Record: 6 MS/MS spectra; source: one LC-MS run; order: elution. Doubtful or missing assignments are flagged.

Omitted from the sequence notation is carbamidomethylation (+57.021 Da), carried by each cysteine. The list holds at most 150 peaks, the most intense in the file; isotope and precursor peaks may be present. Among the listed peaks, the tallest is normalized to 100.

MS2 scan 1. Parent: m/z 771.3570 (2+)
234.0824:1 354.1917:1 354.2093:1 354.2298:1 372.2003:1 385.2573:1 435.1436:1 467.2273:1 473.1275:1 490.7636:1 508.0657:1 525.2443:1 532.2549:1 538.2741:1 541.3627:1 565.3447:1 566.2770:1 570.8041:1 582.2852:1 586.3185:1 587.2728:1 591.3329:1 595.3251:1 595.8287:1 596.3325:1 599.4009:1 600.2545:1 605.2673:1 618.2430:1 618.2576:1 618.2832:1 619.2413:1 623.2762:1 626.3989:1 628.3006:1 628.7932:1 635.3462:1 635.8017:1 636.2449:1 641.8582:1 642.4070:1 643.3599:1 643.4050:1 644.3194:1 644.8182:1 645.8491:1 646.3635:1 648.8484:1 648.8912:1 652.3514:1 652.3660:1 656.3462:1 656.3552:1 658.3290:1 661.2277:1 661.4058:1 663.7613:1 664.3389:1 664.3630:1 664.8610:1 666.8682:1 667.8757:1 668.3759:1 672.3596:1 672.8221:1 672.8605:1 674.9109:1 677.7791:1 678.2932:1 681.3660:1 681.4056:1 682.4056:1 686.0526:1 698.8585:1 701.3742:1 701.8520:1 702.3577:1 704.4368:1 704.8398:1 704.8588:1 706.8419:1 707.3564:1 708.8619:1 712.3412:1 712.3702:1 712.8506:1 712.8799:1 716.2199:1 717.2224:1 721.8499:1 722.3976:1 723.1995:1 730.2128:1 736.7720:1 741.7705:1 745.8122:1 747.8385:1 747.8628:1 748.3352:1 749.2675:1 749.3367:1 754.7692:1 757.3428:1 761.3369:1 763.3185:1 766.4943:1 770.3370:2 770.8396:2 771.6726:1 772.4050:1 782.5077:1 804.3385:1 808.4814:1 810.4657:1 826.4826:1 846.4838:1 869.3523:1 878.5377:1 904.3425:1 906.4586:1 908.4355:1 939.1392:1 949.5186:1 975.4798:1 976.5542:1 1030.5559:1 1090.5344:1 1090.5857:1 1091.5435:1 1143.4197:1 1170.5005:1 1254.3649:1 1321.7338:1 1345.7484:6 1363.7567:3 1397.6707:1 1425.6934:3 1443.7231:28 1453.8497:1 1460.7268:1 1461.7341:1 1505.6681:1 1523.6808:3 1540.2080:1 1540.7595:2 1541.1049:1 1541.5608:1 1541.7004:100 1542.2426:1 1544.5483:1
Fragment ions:
354.1917 b3-H3PO4
385.2573 y3
435.1436 b3-NH3
541.3627 y4
618.2430 b5-H3PO4
642.4070 y5
643.4050 y5 isotope
644.3194 y11-H3PO4^2
644.8182 y11-H3PO4^2 isotope
716.2199 b5
717.2224 b5 isotope
808.4814 y7-H2O
826.4826 y7
975.4798 y8-H2O
1090.5344 y9
1091.5435 y9 isotope
1541.7004 precursor
Best hit: RQS[+79.9663]PS[+79.9663]PSTRPIR
How sure: tentative, 50%
Next best: -

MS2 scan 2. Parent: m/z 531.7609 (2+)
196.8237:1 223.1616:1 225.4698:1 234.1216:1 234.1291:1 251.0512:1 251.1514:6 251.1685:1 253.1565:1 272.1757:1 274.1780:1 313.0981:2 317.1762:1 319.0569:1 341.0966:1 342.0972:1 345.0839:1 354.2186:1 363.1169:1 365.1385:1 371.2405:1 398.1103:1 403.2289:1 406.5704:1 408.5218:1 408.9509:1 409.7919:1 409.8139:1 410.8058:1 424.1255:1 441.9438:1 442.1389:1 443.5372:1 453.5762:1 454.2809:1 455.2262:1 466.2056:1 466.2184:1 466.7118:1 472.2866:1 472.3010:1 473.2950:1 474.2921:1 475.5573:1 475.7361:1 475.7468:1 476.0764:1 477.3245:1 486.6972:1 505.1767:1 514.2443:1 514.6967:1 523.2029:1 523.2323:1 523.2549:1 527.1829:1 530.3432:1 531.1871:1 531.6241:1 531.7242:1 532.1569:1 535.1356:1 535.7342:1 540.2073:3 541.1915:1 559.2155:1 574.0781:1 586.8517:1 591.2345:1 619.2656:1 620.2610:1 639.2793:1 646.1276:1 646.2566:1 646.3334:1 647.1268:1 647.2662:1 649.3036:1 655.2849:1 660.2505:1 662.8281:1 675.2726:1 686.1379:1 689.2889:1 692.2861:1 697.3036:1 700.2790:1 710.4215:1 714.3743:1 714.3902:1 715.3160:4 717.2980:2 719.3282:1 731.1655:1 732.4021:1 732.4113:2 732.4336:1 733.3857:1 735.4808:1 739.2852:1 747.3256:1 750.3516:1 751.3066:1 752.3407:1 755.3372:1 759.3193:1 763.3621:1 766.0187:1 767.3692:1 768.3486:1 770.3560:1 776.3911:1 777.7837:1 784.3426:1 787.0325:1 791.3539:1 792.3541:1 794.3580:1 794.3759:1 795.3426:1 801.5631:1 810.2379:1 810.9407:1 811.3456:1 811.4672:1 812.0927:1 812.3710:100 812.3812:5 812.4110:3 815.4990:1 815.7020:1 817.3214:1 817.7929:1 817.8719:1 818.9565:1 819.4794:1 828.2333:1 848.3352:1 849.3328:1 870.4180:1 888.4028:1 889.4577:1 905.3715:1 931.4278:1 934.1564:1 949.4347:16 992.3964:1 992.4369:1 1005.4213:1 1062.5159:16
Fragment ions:
251.1514 b2
272.1757 y2
345.0839 int(Y[+79.9663]T)
354.2186 y3-NH3
371.2405 y3
424.1255 int(PY[+79.9663]T-H2O)
442.1389 int(PY[+79.9663]T)
454.2809 y4-H2O
466.2184 y7-H2O^2
466.7118 y7-NH3^2
472.2866 y4
523.2549 precursor-NH3^2
591.2345 b4
692.2861 b5
697.3036 y5-H2O
715.3160 y5
791.3539 b6
794.3580 y6-H2O
795.3426 y6-NH3
812.3710 y6
888.4028 b7
931.4278 y7-H2O
949.4347 y7
1062.5159 precursor
Best hit: LHPY[+79.9663]TVPR
How sure: good, 90%
Next best: -
Monoisotopic mass: 1061.5059 Da
Protein match: Msx2-interacting protein (SPEN, Q96T58)
Protein positions: 3186-3193
Stretches of unproven order: none

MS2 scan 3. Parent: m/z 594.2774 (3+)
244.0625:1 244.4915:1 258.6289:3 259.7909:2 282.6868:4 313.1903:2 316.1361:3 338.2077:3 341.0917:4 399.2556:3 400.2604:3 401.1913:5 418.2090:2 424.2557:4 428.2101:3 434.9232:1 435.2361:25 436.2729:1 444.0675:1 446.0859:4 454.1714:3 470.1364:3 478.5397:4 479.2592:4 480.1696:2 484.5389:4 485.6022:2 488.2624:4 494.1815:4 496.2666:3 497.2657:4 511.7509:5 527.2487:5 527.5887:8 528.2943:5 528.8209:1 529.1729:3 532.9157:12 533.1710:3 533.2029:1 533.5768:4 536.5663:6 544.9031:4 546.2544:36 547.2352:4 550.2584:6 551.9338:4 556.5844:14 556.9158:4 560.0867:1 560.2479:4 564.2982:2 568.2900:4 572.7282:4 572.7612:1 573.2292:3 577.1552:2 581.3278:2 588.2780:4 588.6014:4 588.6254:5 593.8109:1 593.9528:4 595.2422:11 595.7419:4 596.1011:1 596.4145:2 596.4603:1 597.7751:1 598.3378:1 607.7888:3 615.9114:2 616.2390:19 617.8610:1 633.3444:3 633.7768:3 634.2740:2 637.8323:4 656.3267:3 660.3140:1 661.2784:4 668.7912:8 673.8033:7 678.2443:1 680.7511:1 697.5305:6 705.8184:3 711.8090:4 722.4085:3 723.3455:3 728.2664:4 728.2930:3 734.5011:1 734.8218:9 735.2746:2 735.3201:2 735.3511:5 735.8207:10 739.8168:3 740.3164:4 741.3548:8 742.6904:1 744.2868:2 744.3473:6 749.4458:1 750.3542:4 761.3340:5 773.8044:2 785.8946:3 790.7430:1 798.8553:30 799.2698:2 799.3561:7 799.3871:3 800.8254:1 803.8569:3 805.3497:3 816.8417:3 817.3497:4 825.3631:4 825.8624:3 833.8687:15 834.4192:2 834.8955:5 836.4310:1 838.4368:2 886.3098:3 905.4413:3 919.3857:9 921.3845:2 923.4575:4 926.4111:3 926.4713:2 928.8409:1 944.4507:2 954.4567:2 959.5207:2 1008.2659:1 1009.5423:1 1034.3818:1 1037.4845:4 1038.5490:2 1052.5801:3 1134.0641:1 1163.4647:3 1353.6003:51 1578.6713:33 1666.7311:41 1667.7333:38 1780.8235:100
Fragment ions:
313.1903 b3
418.2090 y3-NH3
428.2101 b4
435.2361 y3
550.2584 y4
556.5844 y13^3
556.9158 y13^3 isotope
588.2780 precursor-H2O^3
588.6014 precursor-NH3^3
668.7912 y10-NH3^2
673.8033 b11^2
734.8218 y11^2
735.3201 y11^2 isotope
744.3473 y6
798.8553 y12^2
799.3561 y12^2 isotope
803.8569 b13^2
825.3631 y13-H2O^2
825.8624 y13-H2O^2 isotope
1037.4845 b8
1353.6003 y10
1578.6713 y12-H2O
1780.8235 precursor
Best hit: LAQDPY[+79.9663]RLGHDPYR
How sure: firm, 99%
Next best: -
Monoisotopic mass: 1779.8094 Da
Protein match: Protein SON (SON, P18583)
Protein positions: 923-936
Stretches of unproven order: P5-L8, G9-H10, P12-Y13

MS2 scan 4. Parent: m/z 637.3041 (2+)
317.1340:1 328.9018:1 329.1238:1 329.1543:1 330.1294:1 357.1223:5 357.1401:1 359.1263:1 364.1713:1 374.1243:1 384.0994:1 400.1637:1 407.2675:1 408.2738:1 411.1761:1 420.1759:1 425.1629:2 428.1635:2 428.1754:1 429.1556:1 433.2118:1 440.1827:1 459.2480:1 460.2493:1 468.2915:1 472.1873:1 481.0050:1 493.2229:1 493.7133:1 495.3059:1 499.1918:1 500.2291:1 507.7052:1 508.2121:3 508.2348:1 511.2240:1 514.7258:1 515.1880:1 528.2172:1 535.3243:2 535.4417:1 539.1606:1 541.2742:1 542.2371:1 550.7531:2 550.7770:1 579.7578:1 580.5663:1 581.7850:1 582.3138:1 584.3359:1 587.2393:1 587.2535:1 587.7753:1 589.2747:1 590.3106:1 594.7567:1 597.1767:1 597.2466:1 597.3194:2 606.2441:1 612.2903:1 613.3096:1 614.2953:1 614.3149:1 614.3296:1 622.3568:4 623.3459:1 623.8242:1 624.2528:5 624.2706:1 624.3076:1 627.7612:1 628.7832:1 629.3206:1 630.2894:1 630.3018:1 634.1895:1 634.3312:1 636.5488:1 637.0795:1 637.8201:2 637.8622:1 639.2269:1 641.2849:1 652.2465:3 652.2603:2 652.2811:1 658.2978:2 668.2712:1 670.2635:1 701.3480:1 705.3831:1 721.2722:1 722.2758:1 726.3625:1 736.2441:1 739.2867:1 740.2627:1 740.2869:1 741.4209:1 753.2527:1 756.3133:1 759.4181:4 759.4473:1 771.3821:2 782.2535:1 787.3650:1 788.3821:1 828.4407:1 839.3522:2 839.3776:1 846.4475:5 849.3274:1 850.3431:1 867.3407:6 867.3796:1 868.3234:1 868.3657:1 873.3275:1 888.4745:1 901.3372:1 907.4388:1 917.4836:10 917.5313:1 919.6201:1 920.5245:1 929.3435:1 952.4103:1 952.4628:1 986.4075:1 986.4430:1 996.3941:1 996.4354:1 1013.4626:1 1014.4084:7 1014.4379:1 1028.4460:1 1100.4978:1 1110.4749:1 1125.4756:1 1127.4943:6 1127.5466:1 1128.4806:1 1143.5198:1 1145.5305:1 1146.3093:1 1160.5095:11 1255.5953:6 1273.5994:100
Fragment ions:
329.1238 a2
357.1223 b2
400.1637 a3
407.2675 y3
425.1629 b7-H2O^2
428.1635 b3
459.2480 y8^2
499.1918 b8-NH3^2
500.2291 int(HSQF)
507.7052 b8^2
515.1880 b4
535.3243 y4
622.3568 y5
624.2528 a5
628.7832 precursor-NH3^2
652.2465 b5
721.2722 b6-H2O
739.2867 b6
740.2869 b6 isotope
759.4181 y6
828.4407 y7-H2O
846.4475 y7
849.3274 b7-H2O
867.3407 b7
917.4836 y8
986.4075 a8
996.3941 b8-H2O
1014.4084 b8
1110.4749 b9-NH3
1127.4943 b9
1160.5095 y9
1273.5994 precursor
Best hit: LY[+79.9663]ASHSQFIK
How sure: firm, 99%
Next best: -
Monoisotopic mass: 1272.5904 Da
Protein match: ADP-ribose pyrophosphatase, mitochondrial (NUDT9, Q9BW91)
Protein positions: 320-329
Stretches of unproven order: none

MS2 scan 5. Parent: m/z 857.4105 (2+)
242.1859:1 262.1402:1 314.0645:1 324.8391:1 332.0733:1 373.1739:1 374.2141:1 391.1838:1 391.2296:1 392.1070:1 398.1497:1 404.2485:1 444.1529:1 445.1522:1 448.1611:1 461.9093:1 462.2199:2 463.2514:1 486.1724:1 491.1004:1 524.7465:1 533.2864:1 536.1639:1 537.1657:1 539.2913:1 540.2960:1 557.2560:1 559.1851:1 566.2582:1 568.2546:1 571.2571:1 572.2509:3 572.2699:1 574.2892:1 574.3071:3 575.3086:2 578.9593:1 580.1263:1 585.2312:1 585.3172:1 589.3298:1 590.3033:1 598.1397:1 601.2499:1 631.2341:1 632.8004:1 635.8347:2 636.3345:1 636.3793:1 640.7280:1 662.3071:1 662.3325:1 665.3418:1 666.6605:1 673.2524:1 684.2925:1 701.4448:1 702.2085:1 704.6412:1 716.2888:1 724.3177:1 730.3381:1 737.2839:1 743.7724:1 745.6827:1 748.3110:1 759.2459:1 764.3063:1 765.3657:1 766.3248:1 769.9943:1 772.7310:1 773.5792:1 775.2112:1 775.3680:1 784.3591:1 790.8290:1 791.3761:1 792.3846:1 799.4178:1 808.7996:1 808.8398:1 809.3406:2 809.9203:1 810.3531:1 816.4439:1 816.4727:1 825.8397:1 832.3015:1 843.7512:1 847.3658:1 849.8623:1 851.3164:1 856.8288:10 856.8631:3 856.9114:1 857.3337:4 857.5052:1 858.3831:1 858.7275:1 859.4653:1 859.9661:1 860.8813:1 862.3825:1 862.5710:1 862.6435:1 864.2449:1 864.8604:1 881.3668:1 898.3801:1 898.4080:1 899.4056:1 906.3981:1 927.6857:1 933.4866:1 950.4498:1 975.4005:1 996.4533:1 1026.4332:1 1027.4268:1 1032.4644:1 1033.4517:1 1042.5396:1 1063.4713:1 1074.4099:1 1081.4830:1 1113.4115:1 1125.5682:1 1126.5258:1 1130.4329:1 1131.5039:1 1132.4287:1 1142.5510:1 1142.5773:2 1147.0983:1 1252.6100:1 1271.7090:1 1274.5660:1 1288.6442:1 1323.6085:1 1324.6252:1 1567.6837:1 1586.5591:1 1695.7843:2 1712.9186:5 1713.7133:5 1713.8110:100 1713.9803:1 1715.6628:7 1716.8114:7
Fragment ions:
262.1402 y2
373.1739 y3-H2O
391.1838 y3
444.1529 b3
462.2199 y4
572.2509 b4
635.8347 y11^2
636.3345 y11^2 isotope
662.3325 b11^2
766.3248 b6-NH3
784.3591 b13^2
799.4178 y7-NH3
816.4439 y7
898.3801 b7
1026.4332 b8
1142.5773 y10
1252.6100 b10
1323.6085 b11
1567.6837 b13
1713.8110 precursor
Best hit: YS[+79.9663]LKPNDQILAEDK
How sure: speculative, 30%
Next best: Y[+79.9663]SLKPNDQILAEDK (speculative, 25%)
The fragments leave the site open.

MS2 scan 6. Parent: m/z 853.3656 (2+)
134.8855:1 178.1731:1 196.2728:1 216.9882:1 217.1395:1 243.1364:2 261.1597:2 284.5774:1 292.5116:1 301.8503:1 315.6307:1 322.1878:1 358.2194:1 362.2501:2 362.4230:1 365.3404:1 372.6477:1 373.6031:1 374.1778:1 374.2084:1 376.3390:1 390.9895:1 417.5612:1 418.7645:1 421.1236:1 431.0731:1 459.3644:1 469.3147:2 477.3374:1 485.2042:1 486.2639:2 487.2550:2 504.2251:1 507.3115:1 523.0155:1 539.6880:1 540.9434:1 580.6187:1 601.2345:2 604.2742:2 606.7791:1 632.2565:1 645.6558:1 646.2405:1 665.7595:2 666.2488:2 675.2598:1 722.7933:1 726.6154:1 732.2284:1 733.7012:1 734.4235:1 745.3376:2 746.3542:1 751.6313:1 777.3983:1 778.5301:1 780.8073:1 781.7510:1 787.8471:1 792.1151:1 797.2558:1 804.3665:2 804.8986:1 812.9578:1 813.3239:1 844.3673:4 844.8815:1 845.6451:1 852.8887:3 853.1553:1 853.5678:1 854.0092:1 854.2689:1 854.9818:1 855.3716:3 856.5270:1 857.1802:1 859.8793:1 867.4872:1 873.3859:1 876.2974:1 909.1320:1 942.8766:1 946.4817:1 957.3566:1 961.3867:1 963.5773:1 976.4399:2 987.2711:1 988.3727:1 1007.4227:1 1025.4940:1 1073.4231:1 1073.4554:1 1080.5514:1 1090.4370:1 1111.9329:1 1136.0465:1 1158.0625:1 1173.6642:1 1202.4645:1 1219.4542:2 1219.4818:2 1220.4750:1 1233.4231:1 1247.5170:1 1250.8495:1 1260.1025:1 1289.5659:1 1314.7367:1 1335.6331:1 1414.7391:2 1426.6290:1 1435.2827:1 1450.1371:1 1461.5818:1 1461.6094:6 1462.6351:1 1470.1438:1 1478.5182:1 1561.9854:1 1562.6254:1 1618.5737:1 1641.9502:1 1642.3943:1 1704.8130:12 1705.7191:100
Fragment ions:
217.1395 a2
358.2194 b3
487.2550 b4
601.2345 y8-H2O^2
665.7595 y9-H2O^2
666.2488 y9-NH3^2
722.7933 y10-NH3^2
745.3376 b6
787.8471 y11^2
804.3665 precursor-H3PO4^2
844.3673 precursor-H2O^2
961.3867 y6
988.3727 b7
1073.4231 y7-NH3
1090.4370 y7
1202.4645 y8-NH3
1219.4818 y8
1220.4750 y8 isotope
1461.6094 y10
1705.7191 precursor
Best hit: MLLEEEY[+79.9663]Y[+79.9663]LSKK
How sure: good, 95%
Next best: -
Monoisotopic mass: 1704.7123 Da
Protein match: Deubiquitinase MYSM1 (MYSM1, Q5VVJ2)
Protein positions: 68-79
Stretches of unproven order: Y8-K12

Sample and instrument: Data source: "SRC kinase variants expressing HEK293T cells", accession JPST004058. Organism: Homo sapiens. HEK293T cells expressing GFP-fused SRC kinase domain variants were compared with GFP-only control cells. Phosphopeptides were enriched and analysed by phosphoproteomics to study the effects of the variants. Experimental condition: strain: HEK293T; material: cell lysate; extract: TiO2 phosphopeptide enrichment. Digestion was done with trypsin.